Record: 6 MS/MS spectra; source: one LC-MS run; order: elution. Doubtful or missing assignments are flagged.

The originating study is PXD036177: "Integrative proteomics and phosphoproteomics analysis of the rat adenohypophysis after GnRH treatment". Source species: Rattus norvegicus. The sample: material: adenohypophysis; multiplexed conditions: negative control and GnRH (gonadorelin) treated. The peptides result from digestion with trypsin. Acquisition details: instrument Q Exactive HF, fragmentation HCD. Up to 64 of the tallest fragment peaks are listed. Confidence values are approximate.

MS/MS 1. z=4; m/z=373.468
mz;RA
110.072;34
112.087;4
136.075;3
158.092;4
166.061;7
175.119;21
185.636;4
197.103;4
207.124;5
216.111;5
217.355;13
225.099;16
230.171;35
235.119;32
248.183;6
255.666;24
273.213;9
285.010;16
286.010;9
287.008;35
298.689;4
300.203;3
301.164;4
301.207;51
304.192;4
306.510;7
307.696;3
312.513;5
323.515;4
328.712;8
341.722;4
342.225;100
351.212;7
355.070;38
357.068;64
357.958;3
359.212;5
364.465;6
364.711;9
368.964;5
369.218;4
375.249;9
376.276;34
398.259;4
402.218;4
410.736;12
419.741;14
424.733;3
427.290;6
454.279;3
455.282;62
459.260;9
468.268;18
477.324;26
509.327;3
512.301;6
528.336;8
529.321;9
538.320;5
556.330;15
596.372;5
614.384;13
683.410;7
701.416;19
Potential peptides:
1. (tmt)-APGTPHSHTK(tmt): 99%
Fragment ions: 110.072 H immonium, 197.103 internal HS-CO, 207.124 internal PH-CO, 225.099 internal HS, 230.171 whole tag, 235.119 internal PH, 273.213 a1, 298.689 y3-H2O++, 301.207 b1, 307.696 y3++, 312.513 y6+++, 351.212 y4++, 368.964 precursor-H2O++++, 369.218 precursor-H2O++++ 13C, 376.276 y1, 398.259 b2, 410.736 y5-H2O++, 419.741 y5++, 427.290 a3, 455.282 b3, 459.260 y6-H2O++, 468.268 y6++, 477.324 y2, 528.336 a4, 538.320 b4-H2O, 556.330 b4, 596.372 y3-H2O, 614.384 y3, 683.410 y4-H2O, 701.416 y4

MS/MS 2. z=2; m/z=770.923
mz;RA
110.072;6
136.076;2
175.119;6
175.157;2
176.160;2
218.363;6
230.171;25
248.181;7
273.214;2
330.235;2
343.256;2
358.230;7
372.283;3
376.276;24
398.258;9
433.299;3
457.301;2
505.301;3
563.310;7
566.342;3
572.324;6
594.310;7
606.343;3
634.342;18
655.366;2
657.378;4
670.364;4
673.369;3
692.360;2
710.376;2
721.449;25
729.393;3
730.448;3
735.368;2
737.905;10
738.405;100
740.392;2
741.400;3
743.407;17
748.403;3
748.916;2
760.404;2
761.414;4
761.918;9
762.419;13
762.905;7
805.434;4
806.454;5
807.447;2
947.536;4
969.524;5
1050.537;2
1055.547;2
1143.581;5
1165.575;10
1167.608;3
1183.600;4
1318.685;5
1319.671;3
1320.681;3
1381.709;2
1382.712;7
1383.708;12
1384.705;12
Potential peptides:
1. (tmt)-QVDQLTNDK(tmt) + a sodium ion in place of a proton (+21.982 Da) (site open): 90%
Fragment ions: 230.171 whole tag, 330.235 a1, 358.230 b1, 376.276 y1, 457.301 b2, 594.310 b3, 761.918 precursor-H2O++, 762.419 precursor-NH3++, 947.536 y6, 1050.537 b7, 1165.575 b8, 1183.600 y8

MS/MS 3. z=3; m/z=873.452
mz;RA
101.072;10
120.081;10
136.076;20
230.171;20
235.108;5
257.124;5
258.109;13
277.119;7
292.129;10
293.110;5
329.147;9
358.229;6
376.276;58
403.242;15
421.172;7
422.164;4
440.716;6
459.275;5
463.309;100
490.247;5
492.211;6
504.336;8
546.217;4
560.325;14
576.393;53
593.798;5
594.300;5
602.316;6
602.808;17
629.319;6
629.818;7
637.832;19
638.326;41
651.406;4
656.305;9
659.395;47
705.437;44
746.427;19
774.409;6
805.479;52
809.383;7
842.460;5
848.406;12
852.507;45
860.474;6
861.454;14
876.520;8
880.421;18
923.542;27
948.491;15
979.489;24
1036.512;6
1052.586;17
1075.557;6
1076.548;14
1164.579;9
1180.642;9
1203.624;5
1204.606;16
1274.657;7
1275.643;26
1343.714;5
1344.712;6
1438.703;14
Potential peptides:
1. (tmt)-QTTVSN(deam)SQQAYQEAFEISK(tmt): 90%
Fragment ions: 101.072 Q immonium, 120.081 F immonium, 136.076 Y immonium, 230.171 whole tag, 235.108 internal AY, 257.124 internal QQ, 258.109 internal QE, 277.119 internal FE, 292.129 internal YQ, 329.147 internal QEA, 358.229 b1, 376.276 y1, 421.172 internal YQE, 459.275 b2, 463.309 y2, 492.211 internal AYQE, 560.325 b3, 576.393 y3, 659.395 b4, 705.437 y4, 746.427 b5, 852.507 y5, 861.454 b6, 923.542 y6, 948.491 b7, 1052.586 y7, 1076.548 b8, 1180.642 y8, 1204.606 b9, 1275.643 b10, 1343.714 y9, 1344.712 y9 13C, 1438.703 b11

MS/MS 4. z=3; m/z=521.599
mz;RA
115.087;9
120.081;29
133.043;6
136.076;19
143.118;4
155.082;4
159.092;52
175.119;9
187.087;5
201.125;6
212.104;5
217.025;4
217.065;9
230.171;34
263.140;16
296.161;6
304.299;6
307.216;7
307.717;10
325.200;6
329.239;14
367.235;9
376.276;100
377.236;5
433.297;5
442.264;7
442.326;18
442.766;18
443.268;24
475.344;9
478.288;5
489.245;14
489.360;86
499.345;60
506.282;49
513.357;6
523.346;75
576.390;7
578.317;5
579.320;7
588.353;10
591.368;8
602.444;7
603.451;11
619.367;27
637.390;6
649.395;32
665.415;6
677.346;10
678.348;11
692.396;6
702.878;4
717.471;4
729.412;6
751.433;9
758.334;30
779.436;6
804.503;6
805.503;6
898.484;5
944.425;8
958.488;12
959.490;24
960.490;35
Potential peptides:
1. (tmt)-FEIWDT(-h2o)AGQER: 40%
2. (tmt)-FEIWD(-h2o)TAGQER: 20%
Too few site-determining ions to place the modification firmly.
Fragment ions, taking the likeliest candidate: 120.081 F immonium, 159.092 W immonium, 175.119 y1, 212.104 internal T(-h2o)AG, 230.171 whole tag, 377.236 b1, 478.288 a2, 489.245 y4, 506.282 b2, 591.368 a3, 619.367 b3, 944.425 y8

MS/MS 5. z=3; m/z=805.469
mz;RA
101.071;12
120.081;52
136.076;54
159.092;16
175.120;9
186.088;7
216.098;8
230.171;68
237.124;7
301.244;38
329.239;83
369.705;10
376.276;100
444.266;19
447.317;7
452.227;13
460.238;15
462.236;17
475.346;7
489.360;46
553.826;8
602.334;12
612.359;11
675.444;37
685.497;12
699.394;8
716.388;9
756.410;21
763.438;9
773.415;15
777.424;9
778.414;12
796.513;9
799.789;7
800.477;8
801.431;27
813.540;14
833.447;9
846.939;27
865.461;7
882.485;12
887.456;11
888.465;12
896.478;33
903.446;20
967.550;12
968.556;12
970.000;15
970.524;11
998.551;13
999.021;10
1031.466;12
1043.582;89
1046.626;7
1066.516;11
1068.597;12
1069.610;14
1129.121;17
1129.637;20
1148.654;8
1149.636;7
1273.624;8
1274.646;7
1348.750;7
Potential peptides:
1. (tmt)-VPAGNWVLIEGVDQPIVK(tmt) + a sodium ion in place of a proton (+21.982 Da) (site open): 40%
Fragment ions: 101.071 Q immonium, 159.092 W immonium, 230.171 whole tag, 301.244 a1, 329.239 b1, 376.276 y1, 475.346 y2, 553.826 y8++, 796.513 y5-NH3, 799.789 precursor-NH3+++, 813.540 y5, 1043.582 y17++

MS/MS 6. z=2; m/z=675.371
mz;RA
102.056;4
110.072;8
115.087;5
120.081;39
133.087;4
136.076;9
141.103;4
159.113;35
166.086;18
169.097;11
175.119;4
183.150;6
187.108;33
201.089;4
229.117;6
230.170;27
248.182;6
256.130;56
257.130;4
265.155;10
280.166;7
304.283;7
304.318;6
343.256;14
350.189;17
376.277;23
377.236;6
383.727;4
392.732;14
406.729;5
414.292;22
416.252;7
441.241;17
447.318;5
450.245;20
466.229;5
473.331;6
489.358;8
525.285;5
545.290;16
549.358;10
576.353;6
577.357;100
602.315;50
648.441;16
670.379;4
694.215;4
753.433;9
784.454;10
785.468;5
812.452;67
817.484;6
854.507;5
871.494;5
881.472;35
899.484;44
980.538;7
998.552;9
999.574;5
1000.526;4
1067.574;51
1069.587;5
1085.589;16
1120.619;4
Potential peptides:
1. (tmt)-WEGPLSVSVF: 99%
Fragment ions: 102.056 E immonium, 120.081 F immonium, 166.086 y1, 230.170 whole tag, 265.155 y2, 416.252 b1, 545.290 b2, 602.315 b3, 784.454 a5, 812.452 b5, 871.494 a6, 881.472 b6-H2O, 899.484 b6, 980.538 b7-H2O, 998.552 b7, 1067.574 b8-H2O, 1085.589 b8